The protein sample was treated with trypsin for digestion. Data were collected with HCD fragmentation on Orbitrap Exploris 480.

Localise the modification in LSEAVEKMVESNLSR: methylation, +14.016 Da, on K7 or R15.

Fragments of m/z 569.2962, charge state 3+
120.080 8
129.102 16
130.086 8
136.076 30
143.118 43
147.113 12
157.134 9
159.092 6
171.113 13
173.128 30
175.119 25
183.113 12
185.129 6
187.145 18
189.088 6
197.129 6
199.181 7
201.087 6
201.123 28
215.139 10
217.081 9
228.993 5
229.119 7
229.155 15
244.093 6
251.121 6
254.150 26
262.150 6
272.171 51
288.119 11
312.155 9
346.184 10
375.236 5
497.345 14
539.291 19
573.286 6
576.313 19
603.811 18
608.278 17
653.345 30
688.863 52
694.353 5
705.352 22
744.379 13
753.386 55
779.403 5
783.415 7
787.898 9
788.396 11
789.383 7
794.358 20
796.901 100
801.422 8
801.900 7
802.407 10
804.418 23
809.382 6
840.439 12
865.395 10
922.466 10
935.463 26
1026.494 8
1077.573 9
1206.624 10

It is K7, and not R15, that fits y1 at 175.119, y7 at 804.418 and y8 at 935.463. K7 carries the modification: LSEAVEK[Methyl]MVESNLSR.

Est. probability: 90%
Marked peaks: 143.118 is int(AV-CO), 171.113 is int(AV), 173.128 is a2, 175.119 is y1, 183.113 is b2-H2O, 189.088 is int(SE-CO), 201.087 is int(EA), 201.123 is b2, 217.081 is int(SE), 229.119 is int(VE), 262.150 is y2, 288.119 is int(SEA), 312.155 is b3-H2O, 375.236 is y3, 539.291 is y9(2+), 576.313 is y5, 603.811 is y10(2+), 653.345 is y11(2+), 688.863 is y12(2+), 705.352 is y6, 744.379 is y13-H2O(2+), 753.386 is y13(2+), 787.898 is y14-H2O(2+), 788.396 is y14-H2O(2+) 13C, 796.901 is y14(2+), 804.418 is y7, 935.463 is y8, 1077.573 is y9, 1206.624 is y10